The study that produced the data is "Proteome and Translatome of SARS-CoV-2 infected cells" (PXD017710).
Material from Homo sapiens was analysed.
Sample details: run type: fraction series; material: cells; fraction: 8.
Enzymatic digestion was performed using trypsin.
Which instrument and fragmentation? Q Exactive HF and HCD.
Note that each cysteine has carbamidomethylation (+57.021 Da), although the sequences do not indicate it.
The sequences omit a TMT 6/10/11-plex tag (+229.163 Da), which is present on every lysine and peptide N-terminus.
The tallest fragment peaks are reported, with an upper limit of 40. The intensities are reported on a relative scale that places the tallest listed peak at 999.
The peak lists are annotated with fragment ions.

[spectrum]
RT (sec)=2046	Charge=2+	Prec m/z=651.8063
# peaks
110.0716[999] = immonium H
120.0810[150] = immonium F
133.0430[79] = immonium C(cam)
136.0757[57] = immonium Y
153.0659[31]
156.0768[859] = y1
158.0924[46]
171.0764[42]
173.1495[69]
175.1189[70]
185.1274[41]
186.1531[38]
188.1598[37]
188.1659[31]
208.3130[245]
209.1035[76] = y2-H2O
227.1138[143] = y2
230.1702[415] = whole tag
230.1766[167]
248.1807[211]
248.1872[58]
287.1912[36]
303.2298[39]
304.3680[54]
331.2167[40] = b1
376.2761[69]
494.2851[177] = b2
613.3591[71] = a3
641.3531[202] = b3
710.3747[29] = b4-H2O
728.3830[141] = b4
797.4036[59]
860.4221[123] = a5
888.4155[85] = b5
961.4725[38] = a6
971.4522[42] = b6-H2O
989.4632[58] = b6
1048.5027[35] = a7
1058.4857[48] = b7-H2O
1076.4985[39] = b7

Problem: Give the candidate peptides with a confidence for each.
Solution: TYFSCTSAH [confident]